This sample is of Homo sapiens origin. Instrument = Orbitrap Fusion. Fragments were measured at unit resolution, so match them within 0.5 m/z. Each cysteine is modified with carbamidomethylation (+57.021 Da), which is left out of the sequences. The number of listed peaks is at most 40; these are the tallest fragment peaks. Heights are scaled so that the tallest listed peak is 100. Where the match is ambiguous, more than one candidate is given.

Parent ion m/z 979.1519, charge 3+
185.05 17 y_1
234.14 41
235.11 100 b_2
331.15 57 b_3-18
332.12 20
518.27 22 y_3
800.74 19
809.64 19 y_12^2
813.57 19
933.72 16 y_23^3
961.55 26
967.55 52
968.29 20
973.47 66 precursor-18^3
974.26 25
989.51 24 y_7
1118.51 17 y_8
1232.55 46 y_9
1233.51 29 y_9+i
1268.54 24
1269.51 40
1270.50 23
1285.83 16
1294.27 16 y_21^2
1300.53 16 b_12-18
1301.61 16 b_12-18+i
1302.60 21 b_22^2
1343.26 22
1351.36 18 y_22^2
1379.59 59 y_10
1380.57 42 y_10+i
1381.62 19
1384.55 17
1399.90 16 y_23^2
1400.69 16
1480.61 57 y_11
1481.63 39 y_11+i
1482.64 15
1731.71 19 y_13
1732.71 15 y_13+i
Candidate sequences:
* HPNGTQETILLNHTFNETQIEWFR(+10.01) (confidence 99%)
Intensity explained: 64%
Backbone bonds with an ion: 13 of 23
From protein: Aconitate hydratase, mitochondrial (ACO2, Q99798)
Protein positions: 744-767
Measured neutral mass: 2934.434 Da
Residues whose order the peaks leave open: G4-L11, T18-E21